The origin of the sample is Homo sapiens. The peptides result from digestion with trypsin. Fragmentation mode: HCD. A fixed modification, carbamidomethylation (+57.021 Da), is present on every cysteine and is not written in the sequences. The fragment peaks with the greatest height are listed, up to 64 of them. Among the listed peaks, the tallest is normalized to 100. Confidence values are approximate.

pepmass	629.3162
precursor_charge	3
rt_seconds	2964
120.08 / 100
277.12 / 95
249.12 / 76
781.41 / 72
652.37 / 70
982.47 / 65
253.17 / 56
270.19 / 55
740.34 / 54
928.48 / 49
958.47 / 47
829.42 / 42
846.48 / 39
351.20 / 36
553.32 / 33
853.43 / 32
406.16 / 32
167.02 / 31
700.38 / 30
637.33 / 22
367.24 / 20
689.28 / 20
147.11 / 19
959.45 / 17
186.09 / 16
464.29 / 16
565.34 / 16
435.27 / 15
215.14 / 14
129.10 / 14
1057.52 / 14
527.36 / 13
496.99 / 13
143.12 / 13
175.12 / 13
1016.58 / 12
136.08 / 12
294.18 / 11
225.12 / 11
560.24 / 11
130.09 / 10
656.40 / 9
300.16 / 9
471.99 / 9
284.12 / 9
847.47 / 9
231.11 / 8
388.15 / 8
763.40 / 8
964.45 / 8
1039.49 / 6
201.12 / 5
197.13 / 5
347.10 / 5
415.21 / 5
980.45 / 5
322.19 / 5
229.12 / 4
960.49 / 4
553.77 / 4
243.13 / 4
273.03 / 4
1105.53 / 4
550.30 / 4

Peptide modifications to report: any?
The answer is yes: deamidation on Q8.

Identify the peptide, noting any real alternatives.
IRPGEFEQ(deam)FESTIGFK (confidence 0.99)

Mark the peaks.
120.08 imm. F | 129.10 y1-H2O+ | 130.09 y1-NH3+ | 147.11 y1+ | 175.12 b3-H2O++ | 197.13 internal TI-H2O | 215.14 internal TI | 249.12 internal EF-CO | 253.17 b2-NH3+ | 270.19 b2+ | 277.12 internal EF | 284.12 internal PGE | 294.18 y2+ | 351.20 y3+ | 388.15 internal EFE-H2O | 406.16 internal EFE | 415.21 b7++ | 464.29 y4+ | 553.32 b5+ | 560.24 internal PGEFE | 565.34 y5+ | 652.37 y6+ | 689.28 internal PGEFEQ(deam) | 700.38 b6+ | 763.40 y7-H2O+ | 781.41 y7+ | 829.42 b7+ | 928.48 y8+ | 958.47 b8+ | 1057.52 y9+ | 1105.53 b9+

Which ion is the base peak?
The peak at m/z 120.08 belongs to imm. F, i.e. the immonium ion of phenylalanine.